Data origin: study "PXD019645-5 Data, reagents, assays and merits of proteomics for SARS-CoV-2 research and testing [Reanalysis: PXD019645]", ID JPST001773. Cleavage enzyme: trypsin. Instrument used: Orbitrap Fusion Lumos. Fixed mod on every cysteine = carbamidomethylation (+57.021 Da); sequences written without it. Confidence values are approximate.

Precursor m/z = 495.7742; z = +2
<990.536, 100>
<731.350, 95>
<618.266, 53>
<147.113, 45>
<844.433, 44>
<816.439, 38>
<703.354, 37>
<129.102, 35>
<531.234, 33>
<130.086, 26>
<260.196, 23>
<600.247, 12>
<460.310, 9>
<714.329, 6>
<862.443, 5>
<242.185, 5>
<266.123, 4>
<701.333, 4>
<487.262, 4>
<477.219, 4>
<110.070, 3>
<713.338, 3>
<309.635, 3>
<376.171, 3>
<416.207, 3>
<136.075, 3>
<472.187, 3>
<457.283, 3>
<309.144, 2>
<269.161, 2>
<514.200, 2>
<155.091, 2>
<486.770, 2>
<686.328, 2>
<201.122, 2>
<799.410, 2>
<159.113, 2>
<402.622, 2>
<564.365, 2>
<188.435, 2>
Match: RCVDSLLK
How sure: almost certain
Mods: only the fixed ones | Molecular formula: C41H75N13O13S | Monoisotopic mass: 989.5328 Da | Precursor error: +1.1 ppm | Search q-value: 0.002 | Neutral mass: 989.534 Da | Order taken from the database: R1-V3
Matched peaks:
147.11 → y1
260.20 → y2
460.31 → y4
416.21 → b3
531.23 → b4
266.12 → b4++
618.27 → b5
309.64 → b5++
731.35 → b6
844.43 → b7
129.10 → y1-H2O
130.09 → y1-NH3
242.19 → y2-H2O
713.34 → b6-H2O
714.33 → b6-NH3
703.35 → a6
816.44 → a7
486.77 → parent-H2O++
487.26 → parent-NH3++
990.54 → parent
201.12 → internal SL